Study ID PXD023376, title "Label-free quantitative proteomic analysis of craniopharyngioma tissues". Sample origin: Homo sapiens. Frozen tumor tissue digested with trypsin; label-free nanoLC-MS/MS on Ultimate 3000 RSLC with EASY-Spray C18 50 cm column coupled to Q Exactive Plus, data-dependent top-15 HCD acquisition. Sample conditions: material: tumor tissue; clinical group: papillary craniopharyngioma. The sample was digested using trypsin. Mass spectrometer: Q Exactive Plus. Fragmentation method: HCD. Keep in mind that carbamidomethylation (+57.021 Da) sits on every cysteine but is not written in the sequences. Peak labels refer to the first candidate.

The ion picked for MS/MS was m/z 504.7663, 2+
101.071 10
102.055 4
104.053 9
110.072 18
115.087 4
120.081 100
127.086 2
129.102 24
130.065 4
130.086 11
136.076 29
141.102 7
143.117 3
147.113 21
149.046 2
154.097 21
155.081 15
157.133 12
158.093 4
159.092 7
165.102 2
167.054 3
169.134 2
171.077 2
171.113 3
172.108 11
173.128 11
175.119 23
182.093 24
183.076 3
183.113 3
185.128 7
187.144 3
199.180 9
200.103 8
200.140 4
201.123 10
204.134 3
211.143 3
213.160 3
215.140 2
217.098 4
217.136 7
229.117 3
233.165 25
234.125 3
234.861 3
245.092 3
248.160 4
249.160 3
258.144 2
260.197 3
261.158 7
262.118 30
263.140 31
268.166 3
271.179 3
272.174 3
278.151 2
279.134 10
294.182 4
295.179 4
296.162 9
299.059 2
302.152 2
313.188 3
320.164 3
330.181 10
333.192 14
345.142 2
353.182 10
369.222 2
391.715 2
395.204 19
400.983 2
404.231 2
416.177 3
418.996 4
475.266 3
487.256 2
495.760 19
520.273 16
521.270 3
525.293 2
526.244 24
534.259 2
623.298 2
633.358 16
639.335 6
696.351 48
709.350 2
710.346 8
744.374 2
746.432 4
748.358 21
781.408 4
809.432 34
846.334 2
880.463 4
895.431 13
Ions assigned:
175.119	y1 +R
395.204	y3 +GY
526.244	y4 +M
696.351	y6 +GL
809.432	y7 +I
880.463	y8 +A
200.103	b2 +QA
313.188	b3 +I
158.093	y1-NH3
182.093	b2-H2O
183.076	b2-NH3
295.179	b3-H2O
296.162	b3-NH3
353.182	b4-NH3
101.071	a1
172.108	a2
495.760	precursor-H2O++
302.152	int. GLM
104.053	immonium M
136.076	immonium Y
Peptide call: QAIGLMGYR
Certainty: very strong
Modified residues: none; Error: -4.1 ppm; Intensity explained: 32%; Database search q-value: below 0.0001; Protein: Grancalcin (GCA, P28676); Protein's organism: Homo sapiens; Residues the ladder does not order: G4-L5, G7-Y8